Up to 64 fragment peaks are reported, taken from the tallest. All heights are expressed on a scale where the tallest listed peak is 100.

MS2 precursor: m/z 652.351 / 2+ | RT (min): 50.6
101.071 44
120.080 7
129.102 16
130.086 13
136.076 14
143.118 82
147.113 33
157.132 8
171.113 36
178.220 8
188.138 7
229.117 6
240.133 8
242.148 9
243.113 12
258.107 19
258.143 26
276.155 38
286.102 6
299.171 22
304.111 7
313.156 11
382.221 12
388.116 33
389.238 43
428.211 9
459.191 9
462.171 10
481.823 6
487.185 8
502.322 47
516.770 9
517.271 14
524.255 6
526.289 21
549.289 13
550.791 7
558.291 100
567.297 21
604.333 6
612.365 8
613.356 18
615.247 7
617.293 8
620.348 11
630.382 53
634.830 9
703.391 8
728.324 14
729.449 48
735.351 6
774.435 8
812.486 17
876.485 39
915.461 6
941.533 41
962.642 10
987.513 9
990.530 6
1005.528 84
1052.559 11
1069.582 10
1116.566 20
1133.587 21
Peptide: GLQEM[+15.9949]VQLLEK (prob. 0.99)
Elemental formula: C56H98N14O19S | Calculated monoisotopic mass: 1302.6853 Da | Explained intensity: 74% | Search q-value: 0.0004 | Precursor neutral mass: 1302.687 Da | Order not shown by the fragments: G1-L2
Peak assignments: {"101.071": "imm Q", "129.102": "y1-H2O", "130.086": "y1-NH3", "143.118": "a2", "147.113": "y1", "171.113": "b2", "242.148": "int. LQ", "258.107": "int. QE", "258.143": "y2-H2O", "276.155": "y2", "299.171": "b3", "389.238": "y3", "428.211": "b4", "502.322": "y4", "558.291": "y9-H2O++", "567.297": "y9++", "612.365": "y5-H2O", "613.356": "y5-NH3", "620.348": "parent-CH4SO++", "630.382": "y5", "729.449": "y6", "812.486": "y7-CH4SO", "876.485": "y7", "915.461": "b8", "941.533": "y8-CH4SO", "987.513": "y8-H2O", "1005.528": "y8", "1069.582": "y9-CH4SO", "1116.566": "y9-NH3", "1133.587": "y9"}

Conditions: Conditions of this sample: run type: standard; material: synthetic tryptic peptide pool. Precursors were fragmented using HCD; instrument: Orbitrap Fusion ETD. The peptides are synthetic standards.